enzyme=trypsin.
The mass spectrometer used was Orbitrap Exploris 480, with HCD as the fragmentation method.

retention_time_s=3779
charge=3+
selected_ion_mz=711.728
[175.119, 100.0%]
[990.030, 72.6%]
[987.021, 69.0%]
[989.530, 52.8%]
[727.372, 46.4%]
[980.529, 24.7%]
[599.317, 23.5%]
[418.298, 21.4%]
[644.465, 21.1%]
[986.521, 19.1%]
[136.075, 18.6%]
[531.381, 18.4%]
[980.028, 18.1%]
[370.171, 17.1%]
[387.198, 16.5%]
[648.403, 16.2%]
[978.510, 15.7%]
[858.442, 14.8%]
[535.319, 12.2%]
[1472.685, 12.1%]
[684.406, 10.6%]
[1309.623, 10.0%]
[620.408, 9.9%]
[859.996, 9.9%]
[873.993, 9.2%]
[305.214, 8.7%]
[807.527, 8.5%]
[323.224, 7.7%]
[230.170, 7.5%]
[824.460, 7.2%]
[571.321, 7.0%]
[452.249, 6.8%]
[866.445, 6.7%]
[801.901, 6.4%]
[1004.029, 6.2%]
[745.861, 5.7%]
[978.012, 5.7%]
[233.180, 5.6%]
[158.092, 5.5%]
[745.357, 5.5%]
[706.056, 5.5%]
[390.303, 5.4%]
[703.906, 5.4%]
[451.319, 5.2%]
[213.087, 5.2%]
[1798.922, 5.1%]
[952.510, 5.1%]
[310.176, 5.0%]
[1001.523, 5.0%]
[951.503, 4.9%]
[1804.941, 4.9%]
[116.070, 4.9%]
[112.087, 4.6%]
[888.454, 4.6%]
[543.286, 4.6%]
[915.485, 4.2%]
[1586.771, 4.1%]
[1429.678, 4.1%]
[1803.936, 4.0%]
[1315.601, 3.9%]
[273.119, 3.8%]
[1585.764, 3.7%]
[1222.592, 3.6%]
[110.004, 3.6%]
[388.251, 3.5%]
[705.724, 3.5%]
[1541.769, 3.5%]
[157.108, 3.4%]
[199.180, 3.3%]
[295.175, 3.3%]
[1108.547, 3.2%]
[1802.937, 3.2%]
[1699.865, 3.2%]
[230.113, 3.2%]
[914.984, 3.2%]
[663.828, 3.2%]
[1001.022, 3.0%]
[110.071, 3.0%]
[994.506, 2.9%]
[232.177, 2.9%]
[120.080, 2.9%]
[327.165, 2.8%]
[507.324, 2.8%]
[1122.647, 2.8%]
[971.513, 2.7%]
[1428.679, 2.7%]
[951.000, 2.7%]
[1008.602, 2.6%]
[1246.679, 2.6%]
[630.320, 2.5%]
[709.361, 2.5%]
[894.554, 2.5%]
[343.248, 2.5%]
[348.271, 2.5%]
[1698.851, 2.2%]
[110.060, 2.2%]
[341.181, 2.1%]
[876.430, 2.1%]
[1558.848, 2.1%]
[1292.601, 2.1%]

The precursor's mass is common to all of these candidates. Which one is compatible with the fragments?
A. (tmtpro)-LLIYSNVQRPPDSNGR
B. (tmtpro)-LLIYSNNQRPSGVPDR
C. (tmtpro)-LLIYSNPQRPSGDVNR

Choice B ((tmtpro)-LLIYSNNQRPSGVPDR). Ion types: b and y; matched: 12 for A, 20 for B and 12 for C.

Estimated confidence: 99%
Annotated peaks: {"imm R-NH3": 112.09, "imm Y": 136.08, "y1-H2O": 157.11, "y1-NH3": 158.09, "y1": 175.12, "int(PD)": 213.09, "y2-NH3": 273.12, "tag ion": 305.21, "int(PSGV)": 341.18, "y3-NH3": 370.17, "y3": 387.20, "a1": 390.30, "b1": 418.30, "b2": 531.38, "y5": 543.29, "y6": 630.32, "b3": 644.47, "y12^2+": 663.83, "b9^2+": 703.91, "p-H2O^3+": 705.72, "p-NH3^3+": 706.06, "y7-H2O": 709.36, "y7": 727.37, "y13^2+": 745.36, "y13^2+ 13C": 745.86, "y14^2+": 801.90, "b4": 807.53, "b12^2+": 824.46, "y15^2+": 858.44, "y8-NH3": 866.45, "b13^2+": 873.99, "b5": 894.55, "b15-NH3^2+": 971.51, "b15^2+": 980.03, "b15^2+ 13C": 980.53, "y9-NH3": 994.51, "b6": 1008.60, "y10-NH3": 1108.55, "b7": 1122.65, "y11-NH3": 1222.59, "y12-NH3": 1309.62, "y13-NH3": 1472.69, "y14-NH3": 1585.76, "y14-NH3 13C": 1586.77, "y15-NH3": 1698.85, "y15-NH3 13C": 1699.87}